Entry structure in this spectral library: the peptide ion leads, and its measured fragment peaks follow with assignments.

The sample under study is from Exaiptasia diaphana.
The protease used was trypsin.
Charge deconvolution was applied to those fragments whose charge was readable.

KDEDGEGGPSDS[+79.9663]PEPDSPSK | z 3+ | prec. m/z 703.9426
126.032; I=6.0,
129.102; I=7.4 (y1-H2O),
147.113; I=3.0 (y1),
199.108; I=3.7,
227.103; I=8.7 (b2-NH3),
234.145; I=2.5 (y2),
252.063; I=9.3,
282.108; I=2.8 (internal PSD-H2O),
293.089; I=2.3,
296.123; I=2.2,
300.119; I=6.3 (internal PSD),
311.100; I=2.6,
331.198; I=20.0 (y3),
366.147; I=2.2 (b7²⁺),
411.150; I=3.2,
418.230; I=15.5 (y4),
464.189; I=2.0,
488.198; I=7.8 (b4),
578.724; I=2.6 (b12-H3PO4²⁺),
612.298; I=4.6 (y6-H2O),
618.246; I=2.8,
630.309; I=92.3 (y6),
652.753; I=2.1 (y12-H2O²⁺),
653.261; I=3.2 (y12-H2O²⁺+i),
656.248; I=1.9 (b6-H2O),
669.793; I=4.0 (y14-H3PO4²⁺),
674.262; I=18.3 (b6),
710.275; I=7.9 (y14-NH3²⁺),
718.783; I=2.2 (y14²⁺),
731.285; I=6.7 (b7),
741.343; I=3.5 (y7-H2O),
759.351; I=5.6 (y7),
770.296; I=7.9 (b8-H2O),
788.306; I=50.1 (b8),
828.446; I=3.6,
832.325; I=2.0,
838.404; I=2.1,
856.404; I=41.6 (y8),
925.426; I=10.6 (y9-H3PO4),
936.369; I=13.5,
954.384; I=6.3 (b10-H2O),
972.390; I=19.3 (b10),
1040.452; I=38.0 (y10-H3PO4),
1069.413; I=2.0 (b11-H2O),
1087.419; I=13.0 (b11),
1127.484; I=6.5 (y11-H3PO4),
1138.425; I=13.2 (y10),
1156.440; I=25.1 (b12-H3PO4),
1174.459; I=2.2,
1206.527; I=3.7,
1224.537; I=17.6 (y12-H3PO4),
1225.438; I=2.8,
1254.432; I=2.1,
1281.557; I=5.9 (y13-H3PO4),
1322.515; I=11.5 (y12),
1354.529; I=4.2,
1364.518; I=3.9,
1382.535; I=27.3 (b14-H3PO4),
1480.511; I=4.3 (b14),
1532.753; I=12.6,
1842.845; I=6.0,
1975.826; I=6.1,
1993.830; I=35.8,
2011.836; I=100.0
Est. probability: 99%